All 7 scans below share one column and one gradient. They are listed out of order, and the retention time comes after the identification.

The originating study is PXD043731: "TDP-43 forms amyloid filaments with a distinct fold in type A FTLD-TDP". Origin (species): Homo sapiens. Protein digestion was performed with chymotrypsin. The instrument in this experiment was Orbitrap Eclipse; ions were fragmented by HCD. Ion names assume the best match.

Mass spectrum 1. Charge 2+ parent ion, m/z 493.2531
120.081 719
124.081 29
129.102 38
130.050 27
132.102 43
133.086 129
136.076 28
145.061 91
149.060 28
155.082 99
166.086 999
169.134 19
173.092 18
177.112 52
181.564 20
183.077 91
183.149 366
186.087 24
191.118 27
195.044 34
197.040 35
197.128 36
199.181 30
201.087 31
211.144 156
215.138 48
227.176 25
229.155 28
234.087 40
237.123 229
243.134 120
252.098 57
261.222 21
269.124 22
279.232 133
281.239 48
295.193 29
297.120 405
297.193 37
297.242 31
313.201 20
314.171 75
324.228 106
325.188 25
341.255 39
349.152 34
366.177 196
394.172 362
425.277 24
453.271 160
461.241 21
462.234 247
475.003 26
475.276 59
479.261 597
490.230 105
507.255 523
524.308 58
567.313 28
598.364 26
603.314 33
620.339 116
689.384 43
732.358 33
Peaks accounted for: 166.086 y1 +F | 237.123 y2 +A | 689.384 y6 | 183.077 b2 +(pyro)-QA | 297.120 b3 +N | 394.172 b4 +P | 507.255 b5 +I | 620.339 b6 +L | 461.241 y4-18 | 490.230 b5-17 | 603.314 b6-17 | 732.358 b7-17 | 155.082 a2 | 269.124 a3 | 366.177 a4 | 479.261 a5 | 173.092 internal EA-28 | 183.149 internal PI-28 | 186.087 internal AN | 199.181 internal IL-28 | 201.087 internal EA | 211.144 internal PI | 215.138 internal LE-28 | 227.176 internal IL | 243.134 internal LE | 314.171 internal LEA | 324.228 internal PIL | 325.188 internal NPI | 453.271 internal PILE | 524.308 internal PILEA | 120.081 immonium F
Peptide call: (pyro)-QANPILEAF
Confidence: very strong, 98%
Elution time: 103.9 minutes

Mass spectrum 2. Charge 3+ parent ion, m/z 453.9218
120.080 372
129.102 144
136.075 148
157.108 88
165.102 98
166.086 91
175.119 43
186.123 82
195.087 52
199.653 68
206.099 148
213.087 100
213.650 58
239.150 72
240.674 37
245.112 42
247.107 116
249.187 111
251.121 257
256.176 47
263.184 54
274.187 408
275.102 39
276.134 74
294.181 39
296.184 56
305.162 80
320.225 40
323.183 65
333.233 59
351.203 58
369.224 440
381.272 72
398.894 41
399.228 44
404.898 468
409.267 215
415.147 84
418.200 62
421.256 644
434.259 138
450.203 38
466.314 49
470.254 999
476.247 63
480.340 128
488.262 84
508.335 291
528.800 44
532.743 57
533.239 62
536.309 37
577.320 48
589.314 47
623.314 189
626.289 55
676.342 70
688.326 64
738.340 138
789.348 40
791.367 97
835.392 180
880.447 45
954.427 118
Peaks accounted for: 166.086 y1 +F | 421.256 y3 +VR | 623.314 y5 +SD | 738.340 y6 +D | 835.392 y7 +P | 418.200 y7(2+) | 157.108 b2(2+) +RR | 213.650 b3(2+) +L | 263.184 b4(2+) +V | 369.224 b6(2+) +PD | 470.254 b8(2+) +SD | 305.162 y2-17 | 296.184 b2-17 | 409.267 b3-17 | 508.335 b4-17 | 213.087 internal PD | 256.176 internal VR | 415.147 internal PDSD | 466.314 internal RLVP | 120.080 immonium F
Peptide call: RRLVPDSDVRF
Confidence: very strong, 99%
Elution time: 46.2 minutes

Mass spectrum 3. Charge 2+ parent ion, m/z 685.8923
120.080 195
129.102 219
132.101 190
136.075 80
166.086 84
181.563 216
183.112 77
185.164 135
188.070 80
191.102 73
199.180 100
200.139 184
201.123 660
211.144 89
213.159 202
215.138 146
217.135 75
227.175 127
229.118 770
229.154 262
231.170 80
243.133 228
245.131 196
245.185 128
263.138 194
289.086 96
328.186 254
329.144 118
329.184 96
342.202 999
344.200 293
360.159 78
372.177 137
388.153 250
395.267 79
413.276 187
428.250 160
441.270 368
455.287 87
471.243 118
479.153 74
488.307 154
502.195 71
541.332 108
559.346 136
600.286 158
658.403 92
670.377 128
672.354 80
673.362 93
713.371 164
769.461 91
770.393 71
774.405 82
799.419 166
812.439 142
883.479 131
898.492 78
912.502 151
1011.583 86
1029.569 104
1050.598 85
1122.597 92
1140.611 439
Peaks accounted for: 132.101 y1 +L | 231.170 y2 +V | 488.307 y4 +KE | 559.346 y5 +A | 1029.569 y9 | 229.118 b2 +DL | 342.202 b3 +L | 471.243 b4 +E | 600.286 b5 +E | 713.371 b6 +L | 812.439 b7 +V | 883.479 b8 +A | 1011.583 b9 +K | 1140.611 b10 +E | 213.159 y2-18 | 541.332 y5-18 | 1122.597 b10-18 | 201.123 a2 | 199.180 internal LL-28 | 200.139 internal AK | 215.138 internal LE-28 | 227.175 internal LL | 243.133 internal LE | 329.184 internal AKE | 372.177 internal LEE | 428.250 internal VAKE
Peptide call: DLLEELVAKEVL
Confidence: very strong, 99%
Elution time: 103.7 minutes

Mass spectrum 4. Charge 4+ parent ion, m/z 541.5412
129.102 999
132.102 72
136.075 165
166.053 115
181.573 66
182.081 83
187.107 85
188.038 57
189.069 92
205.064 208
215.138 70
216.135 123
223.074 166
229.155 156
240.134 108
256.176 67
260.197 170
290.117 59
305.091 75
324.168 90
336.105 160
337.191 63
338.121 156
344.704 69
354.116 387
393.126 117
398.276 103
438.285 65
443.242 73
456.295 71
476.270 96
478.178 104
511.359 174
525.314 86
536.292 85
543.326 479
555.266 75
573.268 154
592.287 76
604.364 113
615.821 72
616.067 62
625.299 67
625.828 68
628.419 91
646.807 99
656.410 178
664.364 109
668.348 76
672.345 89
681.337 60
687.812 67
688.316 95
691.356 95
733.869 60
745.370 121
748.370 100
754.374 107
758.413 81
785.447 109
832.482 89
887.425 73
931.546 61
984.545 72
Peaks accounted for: 132.102 y1 +L | 260.197 y2 +K | 344.704 y6(2+) | 625.828 y11(2+) | 754.374 y13(2+) +EQ | 256.176 b2 +RV | 456.295 b4 +IS | 543.326 b5 +S | 656.410 b6 +I | 785.447 b7 +E | 681.337 y12-17(2+) | 745.370 y13-18(2+) | 438.285 b4-18 | 525.314 b5-18 | 672.345 b12-17(2+) | 628.419 a6
Peptide call: RVISSIEQKTM(ox)ADGNEKKL
Confidence: very strong, 99%
Elution time: 27.5 minutes

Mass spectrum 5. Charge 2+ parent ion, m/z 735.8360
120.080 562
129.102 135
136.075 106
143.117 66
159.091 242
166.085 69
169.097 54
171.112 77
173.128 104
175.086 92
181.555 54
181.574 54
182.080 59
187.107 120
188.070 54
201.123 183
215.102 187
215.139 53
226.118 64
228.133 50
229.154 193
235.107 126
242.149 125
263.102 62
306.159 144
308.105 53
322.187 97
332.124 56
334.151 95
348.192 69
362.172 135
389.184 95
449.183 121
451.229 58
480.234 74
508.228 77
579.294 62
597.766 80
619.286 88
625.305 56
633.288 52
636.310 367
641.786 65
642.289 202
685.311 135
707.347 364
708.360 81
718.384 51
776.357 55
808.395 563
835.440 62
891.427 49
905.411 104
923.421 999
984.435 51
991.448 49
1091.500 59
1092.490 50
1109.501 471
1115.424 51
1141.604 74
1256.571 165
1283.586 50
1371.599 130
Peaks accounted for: 166.085 y1 +F | 322.187 y2 +R | 451.229 y3 +E | 579.294 y4 +Q | 636.310 y5 +G | 707.347 y6 +A | 808.395 y7 +T | 923.421 y8 +D | 1109.501 y9 +W | 1256.571 y10 +F | 1371.599 y11 +D | 215.102 b2 +VD | 362.172 b3 +F | 619.286 y5-17 | 905.411 y8-18 | 1091.500 y9-18 | 187.107 a2 | 235.107 internal DF-28 | 263.102 internal DF | 449.183 internal DFW | 120.080 immonium F | 159.091 immonium W
Peptide call: VDFWDTAGQERF
Confidence: very strong, 99%
Elution time: 89.6 minutes

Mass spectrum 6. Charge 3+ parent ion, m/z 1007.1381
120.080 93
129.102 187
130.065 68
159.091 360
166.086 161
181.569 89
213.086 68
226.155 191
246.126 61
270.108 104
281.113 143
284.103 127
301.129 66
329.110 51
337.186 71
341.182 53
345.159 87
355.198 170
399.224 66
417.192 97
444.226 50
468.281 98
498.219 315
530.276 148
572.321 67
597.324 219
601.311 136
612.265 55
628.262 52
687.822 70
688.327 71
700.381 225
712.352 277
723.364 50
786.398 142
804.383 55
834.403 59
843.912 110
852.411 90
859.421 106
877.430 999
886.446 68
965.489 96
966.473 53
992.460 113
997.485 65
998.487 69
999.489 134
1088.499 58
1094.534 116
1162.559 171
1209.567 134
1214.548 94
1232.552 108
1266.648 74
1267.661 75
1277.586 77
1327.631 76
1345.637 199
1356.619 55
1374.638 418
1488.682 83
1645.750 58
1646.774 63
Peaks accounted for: 166.086 y1 +F | 281.113 y2 +D | 877.430 y7 | 992.460 y8 +D | 1162.559 y10 +GI | 1277.586 y11 +D | 1374.638 y12 +P | 687.822 y12(2+) | 1488.682 y13 +N | 417.192 b4 | 530.276 b5 +I | 601.311 b6 +A | 700.381 b7 +V | 886.446 b9 +GE | 1088.499 b11 +SD | 1232.552 b13 +GS | 1345.637 b14 +I | 1645.750 b16 +WN | 859.421 y7-18 | 1356.619 y12-18 | 120.080 b3-18(2+) | 1214.548 b13-18 | 1327.631 b14-18 | 213.086 internal PD | 226.155 internal PK | 270.108 internal PDG | 301.129 internal WN | 337.186 internal PKE-18 | 341.182 internal DPK | 345.159 internal C(cam)IA | 355.198 internal PKE | 444.226 internal C(cam)IAV | 468.281 internal PKEL | 498.219 internal PDGID | 597.324 internal PKELE | 712.352 internal PKELED | 159.091 immonium W | 688.327 y12(2+)+i
Peptide call: GAKC(cam)IAVGESDGSIWNPDGIDPKELEDF
Confidence: very strong, 99%
Elution time: 102.0 minutes

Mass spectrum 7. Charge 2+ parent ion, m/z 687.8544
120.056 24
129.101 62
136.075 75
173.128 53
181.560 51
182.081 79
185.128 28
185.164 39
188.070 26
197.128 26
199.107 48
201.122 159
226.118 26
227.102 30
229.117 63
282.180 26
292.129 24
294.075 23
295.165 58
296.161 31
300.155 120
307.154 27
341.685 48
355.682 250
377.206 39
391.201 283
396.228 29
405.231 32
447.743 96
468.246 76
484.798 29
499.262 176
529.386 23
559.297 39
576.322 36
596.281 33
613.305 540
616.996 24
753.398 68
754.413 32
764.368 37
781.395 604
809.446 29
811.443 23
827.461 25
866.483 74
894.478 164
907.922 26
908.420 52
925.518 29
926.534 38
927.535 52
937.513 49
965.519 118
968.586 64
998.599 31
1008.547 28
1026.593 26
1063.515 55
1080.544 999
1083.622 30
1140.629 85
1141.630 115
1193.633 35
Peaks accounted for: 182.081 y1 +Y | 295.165 y2 +I | 499.262 b4 | 613.305 b5 +N | 355.682 b6(2+) +P | 781.395 b7 +A | 391.201 b7(2+) | 894.478 b8 +L | 447.743 b8(2+) | 965.519 b9 +A | 1080.544 b10 +D | 1193.633 b11 +I | 596.281 b5-17 | 764.368 b7-17 | 1063.515 b10-17 | 753.398 a7 | 866.483 a8 | 185.128 internal AL | 201.122 internal ID-28 | 229.117 internal ID | 282.180 internal PAL | 300.155 internal LAD | 468.246 internal PALAD | 136.075 immonium Y
Peptide call: RNIDNPALADIY
Confidence: very strong, 99%
Elution time: 68.4 minutes